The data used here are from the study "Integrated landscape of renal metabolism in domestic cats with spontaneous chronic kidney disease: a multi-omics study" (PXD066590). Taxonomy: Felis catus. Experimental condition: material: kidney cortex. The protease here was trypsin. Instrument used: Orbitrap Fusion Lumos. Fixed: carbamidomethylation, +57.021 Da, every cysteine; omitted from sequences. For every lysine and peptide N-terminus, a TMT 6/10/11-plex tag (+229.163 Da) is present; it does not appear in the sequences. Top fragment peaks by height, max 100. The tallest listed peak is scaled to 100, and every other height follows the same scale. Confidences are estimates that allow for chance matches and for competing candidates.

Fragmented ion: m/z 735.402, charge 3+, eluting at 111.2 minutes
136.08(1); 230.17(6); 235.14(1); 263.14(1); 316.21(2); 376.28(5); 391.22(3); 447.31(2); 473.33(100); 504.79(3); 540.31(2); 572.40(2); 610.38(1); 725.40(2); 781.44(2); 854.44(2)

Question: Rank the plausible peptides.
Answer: IHSVDLNATGLEDYAK
Probability: 99%

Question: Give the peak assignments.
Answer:
m/z 136.08: immonium Y
m/z 230.17: cleaved tag
m/z 376.28: y1
m/z 391.22: b5 2+
m/z 447.31: y2
m/z 504.79: b7 2+
m/z 540.31: b8 2+
m/z 610.38: y3
m/z 725.40: y4
m/z 781.44: b5
m/z 854.44: y5

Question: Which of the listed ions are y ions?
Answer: y1, y2, y3, y4 and y5.

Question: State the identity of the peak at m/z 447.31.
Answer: What appears at m/z 447.31 is y2, namely the last 2 residues (AK), charge 1+.